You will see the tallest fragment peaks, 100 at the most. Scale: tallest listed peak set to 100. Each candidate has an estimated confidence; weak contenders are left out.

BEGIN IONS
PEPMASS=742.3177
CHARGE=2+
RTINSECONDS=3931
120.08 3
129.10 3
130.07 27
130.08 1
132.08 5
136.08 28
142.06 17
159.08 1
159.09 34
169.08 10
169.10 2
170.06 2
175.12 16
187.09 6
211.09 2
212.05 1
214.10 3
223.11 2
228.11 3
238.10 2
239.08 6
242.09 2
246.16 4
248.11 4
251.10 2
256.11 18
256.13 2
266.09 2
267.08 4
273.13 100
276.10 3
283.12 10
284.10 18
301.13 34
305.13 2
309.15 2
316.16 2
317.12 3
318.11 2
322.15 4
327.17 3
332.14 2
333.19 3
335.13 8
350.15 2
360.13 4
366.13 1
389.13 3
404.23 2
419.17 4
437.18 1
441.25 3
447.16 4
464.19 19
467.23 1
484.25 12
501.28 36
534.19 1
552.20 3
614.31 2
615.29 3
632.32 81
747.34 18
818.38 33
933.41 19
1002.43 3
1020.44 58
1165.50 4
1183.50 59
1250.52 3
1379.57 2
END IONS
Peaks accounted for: 175.12 [y1 +R], 246.16 [y2 +A], 333.19 [y3 +S], 404.23 [y4 +A], 501.28 [y5 +P], 632.32 [y6 +M], 747.34 [y7 +D], 818.38 [y8 +A], 933.41 [y9 +D], 1020.44 [y10 +S], 1183.50 [y11 +Y], 301.13 [b2 +NW], 464.19 [b3 +Y], 316.16 [y3-17], 484.25 [y5-17], 614.31 [y6-18], 615.29 [y6-17], 1002.43 [y10-18], 1165.50 [y11-18], 283.12 [b2-18], 284.10 [b2-17], 447.16 [b3-17], 273.13 [a2], 159.08 [int AS], 169.10 [int PA], 223.11 [int YS-28], 251.10 [int YS], 256.13 [int PAS], 318.11 [int ADM], 322.15 [int WY-28], 327.17 [int PASA], 350.15 [int WY], 366.13 [int YSD], 389.13 [int SDAD], 419.17 [int WYS-18], 437.18 [int WYS], 136.08 [imm(Y)], 159.09 [imm(W)]
ID: NWYSDADMPASAR 98%
Mass error: +0.7 ppm
Intensity explained: 80%
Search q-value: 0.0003
Neutral mass: 1482.621 Da
Stretches of unproven order: N1-W2

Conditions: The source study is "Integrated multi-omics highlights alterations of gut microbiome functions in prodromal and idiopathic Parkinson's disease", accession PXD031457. The sample: organism: human gut metagenome; material: feces. Enzymatic digestion was performed using trypsin. Acquired on Q Exactive HF.